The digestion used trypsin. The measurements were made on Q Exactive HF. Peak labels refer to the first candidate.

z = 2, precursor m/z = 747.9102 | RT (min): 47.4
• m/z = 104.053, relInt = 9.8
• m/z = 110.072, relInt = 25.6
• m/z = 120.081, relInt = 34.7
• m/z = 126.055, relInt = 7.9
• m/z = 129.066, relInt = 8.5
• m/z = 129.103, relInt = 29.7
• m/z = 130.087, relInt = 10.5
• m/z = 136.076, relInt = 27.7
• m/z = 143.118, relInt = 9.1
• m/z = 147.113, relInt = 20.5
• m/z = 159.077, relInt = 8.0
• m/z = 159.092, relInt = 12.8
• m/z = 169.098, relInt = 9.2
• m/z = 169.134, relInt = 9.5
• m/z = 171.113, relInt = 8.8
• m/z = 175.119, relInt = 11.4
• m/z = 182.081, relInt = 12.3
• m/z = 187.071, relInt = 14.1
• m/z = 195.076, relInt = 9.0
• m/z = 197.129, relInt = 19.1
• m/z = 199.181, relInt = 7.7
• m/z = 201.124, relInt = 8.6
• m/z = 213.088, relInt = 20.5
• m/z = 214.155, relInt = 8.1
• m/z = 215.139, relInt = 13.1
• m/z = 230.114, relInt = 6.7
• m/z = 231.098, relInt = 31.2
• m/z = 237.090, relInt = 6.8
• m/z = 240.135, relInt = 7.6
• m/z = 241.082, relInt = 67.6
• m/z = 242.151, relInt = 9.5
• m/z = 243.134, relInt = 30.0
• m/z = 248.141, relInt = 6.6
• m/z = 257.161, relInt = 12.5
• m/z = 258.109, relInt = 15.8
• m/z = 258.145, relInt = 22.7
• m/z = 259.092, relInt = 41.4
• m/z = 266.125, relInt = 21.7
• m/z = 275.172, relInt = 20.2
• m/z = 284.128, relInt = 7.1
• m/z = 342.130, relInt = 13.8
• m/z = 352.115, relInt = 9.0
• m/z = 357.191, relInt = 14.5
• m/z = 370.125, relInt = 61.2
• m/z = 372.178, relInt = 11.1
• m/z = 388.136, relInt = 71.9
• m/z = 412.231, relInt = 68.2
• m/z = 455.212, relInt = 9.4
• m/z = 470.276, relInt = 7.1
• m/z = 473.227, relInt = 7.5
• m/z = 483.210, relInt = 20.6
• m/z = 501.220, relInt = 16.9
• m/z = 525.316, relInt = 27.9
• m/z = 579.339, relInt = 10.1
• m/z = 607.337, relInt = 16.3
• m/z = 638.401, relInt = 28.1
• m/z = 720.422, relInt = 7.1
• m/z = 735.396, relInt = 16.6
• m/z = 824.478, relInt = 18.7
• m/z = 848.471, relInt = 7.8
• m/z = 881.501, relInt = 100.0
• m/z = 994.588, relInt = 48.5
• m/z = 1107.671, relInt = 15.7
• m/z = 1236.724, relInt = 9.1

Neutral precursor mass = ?
1493.806 Da, obtained as 2 × (m/z − 1.00728).

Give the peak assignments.
881.501 [y7]; 388.136 [b3]; 412.231 [y3]; 241.082 [b2-H2O]; 370.125 [b3-H2O]; 994.588 [y8]; 259.092 [b2]; 231.098 [a2]; 243.134 [int EL]; 129.103 [y1-H2O]; 638.401 [y5]; 525.316 [y4]; 110.072 [H immonium]; 258.145 [y2-NH3]; 266.125 [int HQ]; 483.210 [b4-H2O]; 147.113 [y1]; 275.172 [y2]; 824.478 [y6]; 501.220 [b4]; 1107.671 [y9]; 357.191 [int LGW]; 215.139 [int EL-CO]; 159.092 [W immonium]; 257.161 [y2-H2O]; 372.178 [int EEL]; 130.087 [y1-NH3]; 143.118 [int LG-CO]; 171.113 [int LG]; 473.227 [a4]; 470.276 [int LLGW]

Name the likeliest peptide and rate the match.
1. EEELLGWLIHQK 0.99

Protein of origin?
Thioredoxin domain-containing protein (HERILL_LOCUS552, A0A7R8UAM1, Hermetia illucens), residues 575 to 586.

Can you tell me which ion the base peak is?
Assignment for m/z 881.501: y7, i.e. the last 7 residues (GWLIHQK), charge 1+.

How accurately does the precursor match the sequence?
The expected m/z is 747.9012, making the error +12.0 ppm.